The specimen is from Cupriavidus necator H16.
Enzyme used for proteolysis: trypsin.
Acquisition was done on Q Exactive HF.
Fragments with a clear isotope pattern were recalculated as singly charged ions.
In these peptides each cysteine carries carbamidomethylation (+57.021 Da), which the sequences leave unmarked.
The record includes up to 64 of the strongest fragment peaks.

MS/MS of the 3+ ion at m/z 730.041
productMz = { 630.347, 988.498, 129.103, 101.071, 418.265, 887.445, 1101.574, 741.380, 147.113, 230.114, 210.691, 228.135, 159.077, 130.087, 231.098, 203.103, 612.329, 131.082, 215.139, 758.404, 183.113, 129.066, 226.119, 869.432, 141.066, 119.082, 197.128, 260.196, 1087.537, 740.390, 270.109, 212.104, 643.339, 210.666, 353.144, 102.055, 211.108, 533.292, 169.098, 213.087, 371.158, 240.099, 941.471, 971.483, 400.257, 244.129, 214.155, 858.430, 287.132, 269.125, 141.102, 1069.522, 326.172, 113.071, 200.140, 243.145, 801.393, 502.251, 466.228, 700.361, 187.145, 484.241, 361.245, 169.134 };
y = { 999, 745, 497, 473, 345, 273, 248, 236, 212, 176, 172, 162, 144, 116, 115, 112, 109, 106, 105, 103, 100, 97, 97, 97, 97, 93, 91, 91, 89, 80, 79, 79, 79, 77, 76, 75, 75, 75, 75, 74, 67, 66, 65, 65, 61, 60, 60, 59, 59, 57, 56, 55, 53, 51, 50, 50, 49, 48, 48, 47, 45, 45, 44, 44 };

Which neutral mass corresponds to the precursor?
2187.101 Da, from (m/z − 1.00728) × 3.

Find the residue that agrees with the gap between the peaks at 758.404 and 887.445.
A residue mass of 129.043, that of glutamate (E), matches the observed gap of 129.041.

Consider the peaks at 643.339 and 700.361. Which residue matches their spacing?
Taking the difference yields 57.022, in agreement with glycine (G), residue mass 57.021.

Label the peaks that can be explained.
- imm. Q, 101.071
- imm. E, 102.055
- internal-AG, 129.066
- y1-H2O, 129.103
- y1-NH3, 130.087
- internal-GT-CO, 131.082
- internal-GT-H2O, 141.066
- y1, 147.113
- internal-GT, 159.077
- internal-IT-CO, 187.145
- internal-IT-H2O, 197.128
- a2, 200.140
- internal-TE-CO, 203.103
- b2-NH3, 211.108
- internal-TQ-H2O, 212.104
- internal-PD, 213.087
- internal-IT, 215.139
- internal-QP, 226.119
- b2, 228.135
- internal-TQ, 230.114
- internal-TE, 231.098
- internal-NK, 243.145
- internal-KD, 244.129
- y2, 260.196
- internal-GTQ-H2O, 269.125
- internal-PDG, 270.109
- internal-GTQ, 287.132
- y3, 361.245
- internal-PDGT, 371.158
- y4-H2O, 400.257
- y4, 418.265
- internal-PDGTL, 484.241
- y5, 533.292
- y6-H2O, 612.329
- y6, 630.347
- b6, 643.339
- b7, 700.361
- y7-H2O, 740.390
- y7-NH3, 741.380
- y7, 758.404
- b9, 858.430
- y8-H2O, 869.432
- y8, 887.445
- b10-H2O, 941.471
- y9, 988.498
- b11-H2O, 1069.522
- b11, 1087.537
- y10, 1101.574

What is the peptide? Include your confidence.
1. LNKDTAGTGTQITEQPDGTLK, 99%

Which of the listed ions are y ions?
y1, y2, y3, y4, y5, y6, y7, y8, y9 and y10.

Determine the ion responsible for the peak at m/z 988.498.
At m/z 988.498: y9, corresponding to the last 9 residues (TEQPDGTLK), charge 1+.